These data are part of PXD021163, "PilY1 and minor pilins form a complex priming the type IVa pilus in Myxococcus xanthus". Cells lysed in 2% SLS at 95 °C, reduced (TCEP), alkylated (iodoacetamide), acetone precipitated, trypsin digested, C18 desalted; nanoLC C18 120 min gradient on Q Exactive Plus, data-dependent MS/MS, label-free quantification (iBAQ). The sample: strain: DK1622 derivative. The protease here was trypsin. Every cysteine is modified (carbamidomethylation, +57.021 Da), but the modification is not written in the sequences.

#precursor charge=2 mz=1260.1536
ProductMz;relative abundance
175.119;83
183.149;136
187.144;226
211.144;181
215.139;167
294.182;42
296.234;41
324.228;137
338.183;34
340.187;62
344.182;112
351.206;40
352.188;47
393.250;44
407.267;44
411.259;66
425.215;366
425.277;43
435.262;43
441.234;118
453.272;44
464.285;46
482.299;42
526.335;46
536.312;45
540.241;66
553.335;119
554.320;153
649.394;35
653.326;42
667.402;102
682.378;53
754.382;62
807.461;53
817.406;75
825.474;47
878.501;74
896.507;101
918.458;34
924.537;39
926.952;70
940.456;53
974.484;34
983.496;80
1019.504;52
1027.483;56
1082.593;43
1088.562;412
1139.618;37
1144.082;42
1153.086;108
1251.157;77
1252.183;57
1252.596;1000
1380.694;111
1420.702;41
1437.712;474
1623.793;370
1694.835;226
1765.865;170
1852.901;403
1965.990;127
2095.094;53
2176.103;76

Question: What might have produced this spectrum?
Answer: TIEPIISAAWGKPQSWTLDSYR
Confidence in the match: 0.99
Competing matches: none

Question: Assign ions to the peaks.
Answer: 175.12 y1 | 338.18 y2 | 425.22 y3 | 540.24 y4 | 653.33 y5 | 754.38 y6 | 940.46 y7 | 1027.48 y8 | 1252.60 y10 | 1380.69 y11 | 1437.71 y12 | 1623.79 y13 | 1694.84 y14 | 1765.87 y15 | 1852.90 y16 | 926.95 y16²⁺ | 1965.99 y17 | 983.50 y17²⁺ | 2176.10 y19 | 1088.56 y19²⁺ | 1153.09 y20²⁺ | 215.14 b2 | 344.18 b3 | 441.23 b4 | 554.32 b5 | 667.40 b6 | 825.47 b8 | 896.51 b9 | 1082.59 b10 | 1139.62 b11 | 2095.09 b19 | 1420.70 y12-NH3 | 974.48 y17-H2O²⁺ | 1144.08 y20-H2O²⁺ | 536.31 b5-H2O | 649.39 b6-H2O | 807.46 b8-H2O | 878.50 b9-H2O | 187.14 a2 | 1251.16 precursor-H2O²⁺ | 183.15 PI-CO internal | 211.14 PI internal | 324.23 PII internal | 340.19 IEP internal | 411.26 PIIS internal | 453.27 IEPI internal | 482.30 PIISA internal | 553.34 PIISAA internal

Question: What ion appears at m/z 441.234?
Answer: m/z 441.234 represents b4, namely the first 4 residues (TIEP), charge 1+.

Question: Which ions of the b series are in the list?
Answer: b2, b3, b4, b5, b6, b8, b9, b10, b11 and b19.

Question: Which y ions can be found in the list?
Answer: y1, y2, y3, y4, y5, y6, y7, y8, y10, y11, y12, y13, y14, y15, y16, y17, y19 and y20.

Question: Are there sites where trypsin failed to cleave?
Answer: None were missed.